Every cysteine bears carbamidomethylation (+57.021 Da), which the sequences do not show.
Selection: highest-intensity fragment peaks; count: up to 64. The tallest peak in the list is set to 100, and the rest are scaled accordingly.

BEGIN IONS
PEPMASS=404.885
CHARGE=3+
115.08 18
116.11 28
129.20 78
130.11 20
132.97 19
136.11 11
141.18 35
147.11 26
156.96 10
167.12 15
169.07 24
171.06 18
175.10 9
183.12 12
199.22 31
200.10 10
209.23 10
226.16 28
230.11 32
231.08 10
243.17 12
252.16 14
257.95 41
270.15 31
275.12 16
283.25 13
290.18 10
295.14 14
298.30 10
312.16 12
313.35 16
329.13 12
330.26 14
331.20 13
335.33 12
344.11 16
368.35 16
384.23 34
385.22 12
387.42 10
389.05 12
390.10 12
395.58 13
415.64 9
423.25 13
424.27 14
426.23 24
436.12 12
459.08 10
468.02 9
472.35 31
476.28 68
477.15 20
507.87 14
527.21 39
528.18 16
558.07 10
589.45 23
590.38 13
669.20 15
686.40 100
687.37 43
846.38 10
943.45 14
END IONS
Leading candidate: TPAPCPLSNKK 99%
Modified residues: only the fixed ones
Elemental formula: C52H89N15O16S
Bond coverage: 8 of 10
Order taken from the database: T1-P2, S8-N9
Fragment matches:
y6	686.40
y1-H2O	129.20
y4	476.28
y6 isotope	687.37
b5	527.21
b3	270.15
b2	199.22
y8++	472.35
y1	147.11
y5	589.45
y4 isotope	477.15
y2	275.12
b5 isotope	528.18
y8	943.45
b3-H2O	252.16
y5++	295.14
y9++	507.87
y7	846.38

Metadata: In terms of species, the sample is from Plasmodium berghei anka. Sample details: strain: ANKA. Fragment m/z values are accurate only to about 0.5.